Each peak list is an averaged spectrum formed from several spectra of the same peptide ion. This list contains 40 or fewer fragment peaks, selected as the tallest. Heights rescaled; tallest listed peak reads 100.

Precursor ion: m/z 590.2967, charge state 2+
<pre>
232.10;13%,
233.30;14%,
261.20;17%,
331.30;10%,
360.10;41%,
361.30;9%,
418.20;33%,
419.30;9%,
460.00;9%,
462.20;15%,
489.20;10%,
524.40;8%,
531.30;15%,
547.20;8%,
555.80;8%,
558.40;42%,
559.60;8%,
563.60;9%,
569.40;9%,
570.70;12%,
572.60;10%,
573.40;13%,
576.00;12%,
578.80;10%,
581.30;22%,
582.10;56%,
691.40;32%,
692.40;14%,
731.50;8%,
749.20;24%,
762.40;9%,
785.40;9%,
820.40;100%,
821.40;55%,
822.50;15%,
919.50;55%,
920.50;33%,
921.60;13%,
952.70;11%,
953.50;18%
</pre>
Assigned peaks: y2 at 232.10, y3 at 331.30, y4 at 418.20, y5 at 531.30, y6 at 691.40, y7 at 820.40, y8 at 919.50, b2 at 261.20, b3 at 360.10, b4 at 489.20, b6 at 762.40, precursor-H2O++ at 581.30, precursor-NH3++ at 582.10, b3 M+1 at 361.30, y4 M+1 at 419.30, y6 M+1 at 692.40, y7 M+1 at 821.40, y8 M+1 at 920.50
Proposed sequence: M(+15.99)LVEC(+57.02)LSVGR
Confidence: 0.99
Other candidates: nothing close
Modifications: oxidation on M1 and carbamidomethylation on C5
Monoisotopic mass: 1178.5788 Da
Bond coverage: 7 of 9
From protein: Acyl-coenzyme A dehydrogenase (fadE, Q47146)
Order not fixed by the main ion series: M1-L2, G9-R10

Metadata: The analysed material came from Escherichia coli. Peptide fragmentation: CID. Fragment m/z values are accurate only to about 0.5.